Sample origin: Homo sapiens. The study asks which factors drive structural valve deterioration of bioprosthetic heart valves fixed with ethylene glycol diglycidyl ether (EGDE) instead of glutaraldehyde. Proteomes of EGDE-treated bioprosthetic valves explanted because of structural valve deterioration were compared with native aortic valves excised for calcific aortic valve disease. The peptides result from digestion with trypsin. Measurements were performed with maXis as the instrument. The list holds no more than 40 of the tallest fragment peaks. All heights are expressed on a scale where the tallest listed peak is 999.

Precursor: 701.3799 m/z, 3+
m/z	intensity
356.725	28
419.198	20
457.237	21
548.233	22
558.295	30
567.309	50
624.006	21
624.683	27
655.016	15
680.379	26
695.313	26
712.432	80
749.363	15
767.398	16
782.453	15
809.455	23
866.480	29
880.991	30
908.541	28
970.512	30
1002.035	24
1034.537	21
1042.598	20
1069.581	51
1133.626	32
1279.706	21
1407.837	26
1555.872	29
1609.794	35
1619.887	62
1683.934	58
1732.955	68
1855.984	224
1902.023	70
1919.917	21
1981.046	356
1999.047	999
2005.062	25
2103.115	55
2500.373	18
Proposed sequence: VFD(cam)EFKPLVEEPQNLIK
Certainty: toss-up
Alternative assignments: (cam)-VFDEFKPLVEEPQNLIK - long shot
These differ only in where the modification sits.
Protein: Albumin (ALB, P02768); Residues: 397-413; Organism: Homo sapiens; Observed mass: 2101.118 Da
Explained peaks under the best match: 1855.984 -> y15, 712.432 -> y6, 1683.934 -> y14, 1069.581 -> y9, 558.295 -> b9-17^2, 970.512 -> y8, 356.725 -> y6^2, 695.313 -> b5, 1407.837 -> y12, 1002.035 -> y16^2, 548.233 -> b4, 1279.706 -> y11, 419.198 -> b3